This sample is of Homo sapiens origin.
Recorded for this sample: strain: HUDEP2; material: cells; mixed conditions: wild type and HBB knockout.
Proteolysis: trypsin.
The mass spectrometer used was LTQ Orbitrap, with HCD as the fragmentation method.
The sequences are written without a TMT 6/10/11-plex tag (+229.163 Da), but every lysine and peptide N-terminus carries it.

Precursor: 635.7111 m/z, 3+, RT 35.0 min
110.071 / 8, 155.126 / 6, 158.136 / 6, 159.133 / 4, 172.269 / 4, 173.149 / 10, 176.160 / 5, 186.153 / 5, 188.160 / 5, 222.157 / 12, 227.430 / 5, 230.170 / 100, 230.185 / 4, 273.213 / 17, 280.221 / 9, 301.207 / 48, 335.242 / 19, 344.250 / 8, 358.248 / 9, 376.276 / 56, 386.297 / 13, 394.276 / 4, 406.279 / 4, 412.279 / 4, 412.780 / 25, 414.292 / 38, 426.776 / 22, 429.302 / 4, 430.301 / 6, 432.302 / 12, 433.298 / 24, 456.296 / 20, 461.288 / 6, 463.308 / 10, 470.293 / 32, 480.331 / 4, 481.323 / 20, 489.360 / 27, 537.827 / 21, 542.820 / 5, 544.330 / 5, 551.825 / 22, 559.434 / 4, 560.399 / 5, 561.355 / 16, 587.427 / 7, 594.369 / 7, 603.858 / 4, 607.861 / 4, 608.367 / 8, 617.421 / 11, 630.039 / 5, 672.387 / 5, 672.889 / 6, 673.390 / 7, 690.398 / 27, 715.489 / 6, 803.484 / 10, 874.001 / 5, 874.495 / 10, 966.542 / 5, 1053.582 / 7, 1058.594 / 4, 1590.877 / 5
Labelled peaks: 376.276 -> y1 +K | 433.298 -> y2 +G | 561.355 -> y3 +Q | 690.398 -> y4 +E | 803.484 -> y5 +I | 966.542 -> y6 +Y | 1053.582 -> y7 +S | 587.427 -> b1 +K | 715.489 -> b2 +Q | 358.248 -> b2^2 | 426.776 -> b3^2 +H | 470.293 -> b4^2 +S | 551.825 -> b5^2 +Y | 608.367 -> b6^2 +I | 672.889 -> b7^2 +E | 544.330 -> y3-17 | 672.387 -> y4-18 | 461.288 -> b4-18^2 | 542.820 -> b5-18^2 | 559.434 -> a1 | 630.039 -> p-17^3 | 110.071 -> Imm-H | 230.170 -> whole tag | 673.390 -> b7^2 13C
Assignment: KQHSYIEQGK
How sure: 0.99
Mods: only the fixed ones
Calculated monoisotopic mass: 1904.1088 Da
Mass error: +1.4 ppm
Intensity explained: 48%
Backbone bonds with an ion: 9 of 9
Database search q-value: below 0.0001
Protein's organism: Homo sapiens
Neutral mass: 1904.111 Da
Order not fixed by the main ion series: none